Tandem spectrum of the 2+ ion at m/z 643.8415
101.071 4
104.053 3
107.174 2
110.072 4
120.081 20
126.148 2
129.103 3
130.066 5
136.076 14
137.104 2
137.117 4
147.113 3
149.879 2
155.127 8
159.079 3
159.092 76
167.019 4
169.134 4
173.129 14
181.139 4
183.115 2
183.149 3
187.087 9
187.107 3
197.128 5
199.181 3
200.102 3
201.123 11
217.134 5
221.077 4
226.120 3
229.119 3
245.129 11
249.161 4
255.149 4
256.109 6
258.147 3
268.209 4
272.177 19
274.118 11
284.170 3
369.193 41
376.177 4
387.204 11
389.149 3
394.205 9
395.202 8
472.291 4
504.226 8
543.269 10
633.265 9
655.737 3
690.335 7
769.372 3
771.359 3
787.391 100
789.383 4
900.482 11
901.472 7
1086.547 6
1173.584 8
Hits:
* ISWIPFMQEK(+8)	firm
Modifications: a heavy SILAC label on K10
Molecular formula: C55[13C]6H91N11[15N]2O15S
Explained intensity: 72%
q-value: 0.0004
Neutral mass: 1285.668 Da
Residues the ladder does not order: M7-Q8
Marked peaks: 101.071 is imm. Q, 104.053 is imm. M, 120.081 is imm. F, 137.117 is y1-H2O, 155.127 is y1, 159.092 is imm. W, 173.129 is a2, 183.115 is b2-H2O, 201.123 is b2, 217.134 is int. PF-CO, 245.129 is int. PF, 256.109 is int. SW-H2O, 274.118 is int. SW, 284.170 is y2, 369.193 is b3-H2O, 387.204 is b3, 389.149 is int. MQE, 394.205 is y6++, 395.202 is y3-NH3, 504.226 is int. PFMQ, 543.269 is y4, 690.335 is y5, 769.372 is y6-H2O, 787.391 is y6, 900.482 is y7, 1086.547 is y8, 1173.584 is y9

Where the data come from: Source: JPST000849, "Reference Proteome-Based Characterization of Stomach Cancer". Source organism: Homo sapiens. Sample conditions: strain: SNU-1; material: cells; health: stomach cancer; fraction: fraction 7. Enzyme: trypsin. Tandem mass spectra were obtained on Q Exactive by means of HCD fragmentation.